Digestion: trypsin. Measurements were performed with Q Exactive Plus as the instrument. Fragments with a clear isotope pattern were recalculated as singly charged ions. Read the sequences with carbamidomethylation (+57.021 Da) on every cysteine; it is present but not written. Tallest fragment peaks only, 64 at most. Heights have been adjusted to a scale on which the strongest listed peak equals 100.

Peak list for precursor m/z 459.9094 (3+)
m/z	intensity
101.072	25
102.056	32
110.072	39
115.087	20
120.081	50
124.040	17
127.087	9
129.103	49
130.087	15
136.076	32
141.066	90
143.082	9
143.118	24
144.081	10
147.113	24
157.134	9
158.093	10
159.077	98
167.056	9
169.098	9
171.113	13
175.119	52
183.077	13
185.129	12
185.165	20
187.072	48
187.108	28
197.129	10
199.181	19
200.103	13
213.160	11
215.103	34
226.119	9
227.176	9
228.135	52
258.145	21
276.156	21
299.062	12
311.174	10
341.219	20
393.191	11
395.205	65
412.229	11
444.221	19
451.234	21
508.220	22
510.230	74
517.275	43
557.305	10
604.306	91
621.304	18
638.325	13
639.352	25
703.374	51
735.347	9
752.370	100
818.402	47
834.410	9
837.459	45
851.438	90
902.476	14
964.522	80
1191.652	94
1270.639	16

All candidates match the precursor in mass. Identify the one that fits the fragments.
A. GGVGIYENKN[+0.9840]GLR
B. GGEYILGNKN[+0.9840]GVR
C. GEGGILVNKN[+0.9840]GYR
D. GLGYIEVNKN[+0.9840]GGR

Selected: C, GEGGILVNKN[+0.9840]GYR. Matched b and y ions stand at 1 for A, 1 for B, 9 for C and 4 for D.

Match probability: 99%
What each peak is:
* 102.056 = Imm-E
* 136.076 = Imm-Y
* 158.093 = y_1-NH3
* 159.077 = a_2
* 175.119 = y_1
* 187.072 = b_2
* 228.135 = internal GGI
* 341.219 = internal GGIL
* 395.205 = y_3
* 510.230 = y_4
* 621.304 = y_5-NH3
* 638.325 = y_5
* 735.347 = y_6-NH3
* 752.370 = y_6
* 834.410 = y_7-NH3
* 851.438 = y_7
* 964.522 = y_8
* 1191.652 = y_11